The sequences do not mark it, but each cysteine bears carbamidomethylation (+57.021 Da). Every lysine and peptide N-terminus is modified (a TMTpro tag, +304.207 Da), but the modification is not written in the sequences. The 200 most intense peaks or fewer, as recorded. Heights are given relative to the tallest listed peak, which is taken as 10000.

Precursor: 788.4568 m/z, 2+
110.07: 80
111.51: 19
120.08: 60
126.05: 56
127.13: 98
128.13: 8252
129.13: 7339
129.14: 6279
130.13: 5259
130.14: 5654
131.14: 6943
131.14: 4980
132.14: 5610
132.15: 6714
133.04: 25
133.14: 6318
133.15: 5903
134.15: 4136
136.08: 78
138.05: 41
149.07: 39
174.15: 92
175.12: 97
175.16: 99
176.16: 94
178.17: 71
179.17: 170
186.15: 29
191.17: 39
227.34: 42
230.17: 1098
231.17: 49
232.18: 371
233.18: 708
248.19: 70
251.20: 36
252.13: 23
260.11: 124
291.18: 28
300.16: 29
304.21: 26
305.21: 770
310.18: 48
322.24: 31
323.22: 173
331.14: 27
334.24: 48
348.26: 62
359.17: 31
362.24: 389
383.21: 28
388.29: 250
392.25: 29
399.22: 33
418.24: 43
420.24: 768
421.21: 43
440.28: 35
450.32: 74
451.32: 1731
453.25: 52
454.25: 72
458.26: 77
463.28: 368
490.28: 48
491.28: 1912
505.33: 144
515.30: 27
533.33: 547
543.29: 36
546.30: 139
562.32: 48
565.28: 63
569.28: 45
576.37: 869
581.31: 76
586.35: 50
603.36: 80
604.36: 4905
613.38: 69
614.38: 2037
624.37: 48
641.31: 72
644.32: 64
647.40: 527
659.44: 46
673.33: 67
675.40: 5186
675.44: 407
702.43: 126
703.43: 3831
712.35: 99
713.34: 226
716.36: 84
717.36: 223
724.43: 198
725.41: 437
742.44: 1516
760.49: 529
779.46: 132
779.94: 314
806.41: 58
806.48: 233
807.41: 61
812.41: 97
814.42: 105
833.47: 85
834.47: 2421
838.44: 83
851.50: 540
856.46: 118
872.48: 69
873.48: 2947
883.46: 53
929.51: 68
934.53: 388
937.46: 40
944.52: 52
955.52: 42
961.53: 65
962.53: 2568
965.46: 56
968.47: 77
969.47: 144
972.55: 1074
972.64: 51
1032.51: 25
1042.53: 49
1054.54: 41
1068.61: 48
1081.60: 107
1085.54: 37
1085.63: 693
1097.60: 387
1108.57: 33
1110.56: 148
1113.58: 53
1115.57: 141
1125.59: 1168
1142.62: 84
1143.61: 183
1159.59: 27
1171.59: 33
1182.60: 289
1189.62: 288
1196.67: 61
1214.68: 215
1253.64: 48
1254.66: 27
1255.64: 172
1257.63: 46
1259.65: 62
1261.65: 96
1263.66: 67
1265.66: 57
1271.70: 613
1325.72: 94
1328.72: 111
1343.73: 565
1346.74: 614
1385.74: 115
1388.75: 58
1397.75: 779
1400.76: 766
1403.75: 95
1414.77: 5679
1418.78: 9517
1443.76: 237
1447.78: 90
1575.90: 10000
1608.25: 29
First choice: GELVMQYK
Probability: 99%
Modified residues: only the fixed ones
Monoisotopic mass: 1574.8987 Da
Error: +0.2 ppm
Backbone bonds with an ion: 7 of 7
From protein: Diacylglycerol kinase gamma (Dgkg, P49620)
Protein's organism: Rattus norvegicus
Residues the ladder does not order: none
Labelled peaks: 451.32 = y1 | 614.38 = y2 | 742.44 = y3 | 873.48 = y4 | 972.55 = y5 | 1085.63 = y6 | 1214.68 = y7 | 362.24 = b1 | 491.28 = b2 | 604.36 = b3 | 703.43 = b4 | 834.47 = b5 | 962.53 = b6 | 1125.59 = b7 | 724.43 = y3-H2O | 725.41 = y3-NH3 | 856.46 = y4-NH3 | 955.52 = y5-NH3 | 1068.61 = y6-NH3 | 1196.67 = y7-H2O | 586.35 = b3-H2O | 944.52 = b6-H2O | 1108.57 = b7-NH3 | 334.24 = a1 | 463.28 = a2 | 576.37 = a3 | 675.44 = a4 | 806.48 = a5 | 934.53 = a6 | 1097.60 = a7 | 779.46 = precursor-H2O²⁺ | 779.94 = precursor-NH3²⁺ | 1575.90 = precursor | 359.17 = int(VMQ) | 136.08 = imm(Y) | 305.21 = tag ion | 127.13 = reporter ion | 128.13 = reporter ion | 129.13 = reporter ion | 129.14 = reporter ion | 130.13 = reporter ion | 130.14 = reporter ion | 131.14 = reporter ion | 131.14 = reporter ion | 132.14 = reporter ion | 132.15 = reporter ion | 133.14 = reporter ion | 133.15 = reporter ion | 134.15 = reporter ion

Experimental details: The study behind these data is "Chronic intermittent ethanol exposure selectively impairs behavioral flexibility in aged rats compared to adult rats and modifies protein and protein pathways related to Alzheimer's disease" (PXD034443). organism=Rattus norvegicus. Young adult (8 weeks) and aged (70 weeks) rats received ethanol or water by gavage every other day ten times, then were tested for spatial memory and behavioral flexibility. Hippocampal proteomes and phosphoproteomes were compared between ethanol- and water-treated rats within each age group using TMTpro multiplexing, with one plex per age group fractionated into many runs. Peptides were generated by digestion with trypsin. Recorded on Q Exactive HF.